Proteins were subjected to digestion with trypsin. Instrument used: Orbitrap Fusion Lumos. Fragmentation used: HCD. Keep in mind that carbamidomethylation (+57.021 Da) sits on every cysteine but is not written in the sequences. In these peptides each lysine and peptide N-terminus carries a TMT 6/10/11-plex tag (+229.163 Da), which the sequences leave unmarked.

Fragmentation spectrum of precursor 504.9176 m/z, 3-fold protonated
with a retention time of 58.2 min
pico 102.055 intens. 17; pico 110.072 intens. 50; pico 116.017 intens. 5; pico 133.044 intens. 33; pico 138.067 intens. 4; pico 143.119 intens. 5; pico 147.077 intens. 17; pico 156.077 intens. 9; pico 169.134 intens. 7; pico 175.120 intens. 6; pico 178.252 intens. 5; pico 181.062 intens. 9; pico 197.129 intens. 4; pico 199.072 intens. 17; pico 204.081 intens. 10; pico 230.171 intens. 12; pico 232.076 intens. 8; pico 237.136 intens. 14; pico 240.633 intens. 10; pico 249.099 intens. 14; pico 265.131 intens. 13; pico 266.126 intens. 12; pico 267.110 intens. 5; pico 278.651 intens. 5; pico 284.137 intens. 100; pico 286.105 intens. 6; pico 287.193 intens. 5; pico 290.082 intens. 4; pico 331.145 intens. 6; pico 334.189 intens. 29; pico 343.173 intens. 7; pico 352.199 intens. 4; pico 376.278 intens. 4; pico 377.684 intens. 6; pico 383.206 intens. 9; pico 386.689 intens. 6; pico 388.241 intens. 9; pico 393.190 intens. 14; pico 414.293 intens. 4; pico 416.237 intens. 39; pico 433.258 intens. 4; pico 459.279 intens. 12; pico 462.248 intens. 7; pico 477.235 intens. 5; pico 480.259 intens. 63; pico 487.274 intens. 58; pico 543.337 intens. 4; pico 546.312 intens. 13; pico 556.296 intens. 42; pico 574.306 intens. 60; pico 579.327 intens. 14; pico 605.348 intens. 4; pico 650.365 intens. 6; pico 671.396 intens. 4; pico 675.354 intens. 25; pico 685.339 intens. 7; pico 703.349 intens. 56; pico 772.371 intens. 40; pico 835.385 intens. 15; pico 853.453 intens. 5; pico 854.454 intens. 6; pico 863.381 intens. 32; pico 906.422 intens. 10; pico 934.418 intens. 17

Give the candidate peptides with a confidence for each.
1. GEASECAVPVHQ: 99%

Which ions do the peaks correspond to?
immonium E	102.06
immonium H	110.07
immonium C(cam)	133.04
y1	147.08
internal-VP-CO	169.13
internal-VP	197.13
internal-CA-CO	204.08
intact tag	230.17
internal-CA	232.08
internal-VH	237.14
y4^2+	240.63
y2-H2O	266.13
y2-NH3	267.11
y2	284.14
b1	287.19
internal-EC	290.08
internal-CAV	331.15
internal-PVH	334.19
y3	383.21
a2	388.24
b2	416.24
internal-VPVH	433.26
a3	459.28
y4-H2O	462.25
y4	480.26
b3	487.27
a4	546.31
b4-H2O	556.30
b4	574.31
y5	579.33
y6	650.37
a5	675.35
b5-H2O	685.34
b5	703.35
a6	835.39
b6	863.38
a7	906.42
b7	934.42

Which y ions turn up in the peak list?
y1, y2, y3, y4, y5 and y6.